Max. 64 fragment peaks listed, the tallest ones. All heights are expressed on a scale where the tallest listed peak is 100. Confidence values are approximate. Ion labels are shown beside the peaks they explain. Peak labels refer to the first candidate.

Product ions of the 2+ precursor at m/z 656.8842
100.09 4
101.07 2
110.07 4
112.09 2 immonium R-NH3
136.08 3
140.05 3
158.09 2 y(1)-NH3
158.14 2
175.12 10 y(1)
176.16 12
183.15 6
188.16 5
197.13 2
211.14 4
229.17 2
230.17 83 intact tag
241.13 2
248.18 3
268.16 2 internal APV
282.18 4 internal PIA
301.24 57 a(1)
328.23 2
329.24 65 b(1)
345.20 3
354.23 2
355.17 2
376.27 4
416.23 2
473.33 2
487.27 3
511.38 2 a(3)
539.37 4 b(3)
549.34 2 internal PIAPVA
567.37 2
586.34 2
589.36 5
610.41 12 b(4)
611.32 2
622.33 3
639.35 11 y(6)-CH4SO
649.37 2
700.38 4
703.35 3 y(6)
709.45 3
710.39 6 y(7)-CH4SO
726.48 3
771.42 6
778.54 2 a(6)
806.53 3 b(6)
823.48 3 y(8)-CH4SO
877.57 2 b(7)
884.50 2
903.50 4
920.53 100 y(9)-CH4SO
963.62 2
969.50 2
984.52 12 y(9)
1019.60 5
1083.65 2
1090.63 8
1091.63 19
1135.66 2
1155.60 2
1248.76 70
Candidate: [TMT6plex]-VPIAPVANM[Oxidation]R
Assignment confidence: near certain, 99%
Elemental formula: C55[13C]4H102N15[15N]O15S
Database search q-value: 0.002
Observed mass: 1311.754 Da
Order taken from the database: P2-I3, P5-V6, N8-M9

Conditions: The biological material was derived from Nematostella vectensis. Sample conditions: material: decellularized mesoglea (extracellular matrix). Proteins were subjected to digestion with trypsin. Source instrument: Q Exactive.